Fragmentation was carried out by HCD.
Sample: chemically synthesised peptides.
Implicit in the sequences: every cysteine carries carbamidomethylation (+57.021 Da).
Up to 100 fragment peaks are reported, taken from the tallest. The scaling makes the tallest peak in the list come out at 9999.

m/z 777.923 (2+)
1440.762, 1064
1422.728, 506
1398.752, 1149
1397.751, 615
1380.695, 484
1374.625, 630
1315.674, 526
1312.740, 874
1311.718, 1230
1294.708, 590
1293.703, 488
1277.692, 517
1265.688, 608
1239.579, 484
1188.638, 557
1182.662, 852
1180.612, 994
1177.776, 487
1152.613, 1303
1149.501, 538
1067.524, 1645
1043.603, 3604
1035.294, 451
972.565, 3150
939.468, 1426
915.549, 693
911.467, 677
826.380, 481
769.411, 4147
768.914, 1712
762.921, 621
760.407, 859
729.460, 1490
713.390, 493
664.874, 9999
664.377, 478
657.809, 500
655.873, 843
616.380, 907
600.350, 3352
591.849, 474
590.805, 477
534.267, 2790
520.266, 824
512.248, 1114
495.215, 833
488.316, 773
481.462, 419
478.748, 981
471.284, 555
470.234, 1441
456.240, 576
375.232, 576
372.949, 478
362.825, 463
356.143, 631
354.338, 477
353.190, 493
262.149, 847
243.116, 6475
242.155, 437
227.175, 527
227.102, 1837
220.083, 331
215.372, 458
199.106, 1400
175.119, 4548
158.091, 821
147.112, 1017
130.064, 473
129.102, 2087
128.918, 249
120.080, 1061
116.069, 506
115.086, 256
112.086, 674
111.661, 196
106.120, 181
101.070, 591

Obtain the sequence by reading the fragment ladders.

The precursor's neutral mass is 1553.831 Da, given m/z 777.923 and charge 2+.

y ladder as read from the C-terminus, with water plus a proton (19.018) as the base:
y1 175.119: +156.101 = R
y2 262.149: +87.030 = S
y3 375.232: +113.083 = L/I
y4 488.316: +113.084 = L/I
y5 616.380: +128.064 = Q
y6 729.460: +113.080 = L/I
y7 915.549: +186.089 = W
y8 972.565: +57.016 = G
y9 1043.603: +71.038 = A
The last y ion falls 511.24 short of MH+, which corresponds to a stretch of undetermined residues

b ladder (N-terminus first), start = proton (1.007):
b2 227.102: +226.095 = a gap that fits E + P (order open)
b3 356.143: +129.041 = E
b4 512.248: +156.105 = R
b(n) 826.380: +314.132 = a gap that fits Q + W (order open)
b(n) 939.468: +113.088 = L/I
b(n) 1067.524: +128.056 = Q
b(n) 1180.612: +113.088 = L/I
b(n) 1293.703: +113.091 = L/I
MH+ - H2O - last b ion: 243.13 = a gap that fits D + K, or R + S (order open)

Together the steps give [226.095 Da]ERAGWLQLLSR, with each open stretch written as its mass. Read L as L or I.

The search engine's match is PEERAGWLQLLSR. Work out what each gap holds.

The gap of 226.095 is PE, calculated 226.095.
Whole peptide: calculated 1553.831 Da, measured 1553.831.

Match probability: 0.99
Peak labels: immonium Q = 101.070; immonium R-NH3 = 112.086; y1-NH3 = 158.091; y1 = 175.119; a2 = 199.106; b2 = 227.102; int LL = 227.175; y2 = 262.149; b3 = 356.143; y3 = 375.232; b8++ = 470.234; y4-NH3 = 471.284; y4 = 488.316; b4-NH3 = 495.215; b4 = 512.248; b9++ = 534.267; b10++ = 590.805; y10-NH3++ = 591.849; y10++ = 600.350; y5 = 616.380; y11-H2O++ = 655.873; y11++ = 664.874; y6 = 729.460; p-H2O++ = 768.914; p-NH3++ = 769.411; b7 = 826.380; a8 = 911.467; y7 = 915.549; b8 = 939.468; y8 = 972.565; y9 = 1043.603; b9 = 1067.524; a10 = 1152.613; b10 = 1180.612; y10-NH3 = 1182.662; b11 = 1293.703; b11 isotope = 1294.708; y11-NH3 = 1311.718; y12-NH3 = 1440.762